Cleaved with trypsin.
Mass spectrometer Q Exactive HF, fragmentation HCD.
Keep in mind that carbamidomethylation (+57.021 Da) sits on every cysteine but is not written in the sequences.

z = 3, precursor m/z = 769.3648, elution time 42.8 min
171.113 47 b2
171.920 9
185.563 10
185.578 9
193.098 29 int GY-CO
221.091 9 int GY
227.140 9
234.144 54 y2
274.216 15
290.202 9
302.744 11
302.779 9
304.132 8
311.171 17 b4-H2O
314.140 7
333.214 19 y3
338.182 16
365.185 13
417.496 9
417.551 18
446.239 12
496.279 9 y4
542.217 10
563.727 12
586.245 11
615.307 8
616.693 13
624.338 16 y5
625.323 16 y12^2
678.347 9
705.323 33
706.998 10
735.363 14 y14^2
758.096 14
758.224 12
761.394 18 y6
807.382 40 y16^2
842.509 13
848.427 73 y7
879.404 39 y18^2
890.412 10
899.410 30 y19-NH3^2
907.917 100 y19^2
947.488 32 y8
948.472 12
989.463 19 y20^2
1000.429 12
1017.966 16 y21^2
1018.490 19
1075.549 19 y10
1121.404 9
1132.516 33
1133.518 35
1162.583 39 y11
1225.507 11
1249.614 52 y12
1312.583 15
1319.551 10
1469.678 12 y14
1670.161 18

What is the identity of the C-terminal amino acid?
K (lysine).

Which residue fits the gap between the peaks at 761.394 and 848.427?
The two peaks differ by 87.033; this matches serine (S), residue mass 87.032.

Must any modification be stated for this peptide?
The answer is no.

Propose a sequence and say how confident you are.
VATGYGGSGSGYSSGAVSHQYVSK (almost certain)

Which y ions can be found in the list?
y2, y3, y4, y5, y6, y7, y8, y10, y11, y12, y14, y16, y18, y19, y20 and y21.

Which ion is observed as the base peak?
m/z 907.917 is y19^2: the last 19 residues (GGSGSGYSSGAVSHQYVSK), charge 2+.